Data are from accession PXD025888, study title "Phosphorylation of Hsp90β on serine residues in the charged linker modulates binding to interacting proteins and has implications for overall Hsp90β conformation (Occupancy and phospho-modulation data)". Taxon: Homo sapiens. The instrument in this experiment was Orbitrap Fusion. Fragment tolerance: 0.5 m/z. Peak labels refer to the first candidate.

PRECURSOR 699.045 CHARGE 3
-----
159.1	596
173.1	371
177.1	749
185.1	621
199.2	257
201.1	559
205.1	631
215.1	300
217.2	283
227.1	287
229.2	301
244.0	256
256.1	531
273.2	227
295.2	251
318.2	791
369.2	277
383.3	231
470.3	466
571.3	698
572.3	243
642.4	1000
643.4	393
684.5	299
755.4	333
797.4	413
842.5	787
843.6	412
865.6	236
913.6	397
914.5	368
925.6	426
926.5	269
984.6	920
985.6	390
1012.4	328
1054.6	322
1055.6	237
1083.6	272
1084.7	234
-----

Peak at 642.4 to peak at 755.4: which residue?
A difference of 113.0 is observed; it matches leucine or isoleucine (L/I), residue mass 113.1.

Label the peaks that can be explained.
a2	177.1
y3++	185.1
b2	205.1
y2	256.1
b3	318.2
y3	369.2
y4	470.3
y5	571.3
y5 isotope	572.3
y6	642.4
y6 isotope	643.4
y7	755.4
y8	842.5
y8 isotope	843.6
b8	865.6
y9	913.6
y10	984.6
y10 isotope	985.6
b9	1012.4
y11	1083.6
y11 isotope	1084.7

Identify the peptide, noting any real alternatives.
GFLLDGDFFVAASLATTLTK(+8.01)
P(correct): 0.99

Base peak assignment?
Peak at m/z 642.4, assigned y6: the last 6 residues (ATTLTK), charge 1+.

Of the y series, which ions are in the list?
y2, y3, y4, y5, y6, y7, y8, y9, y10 and y11.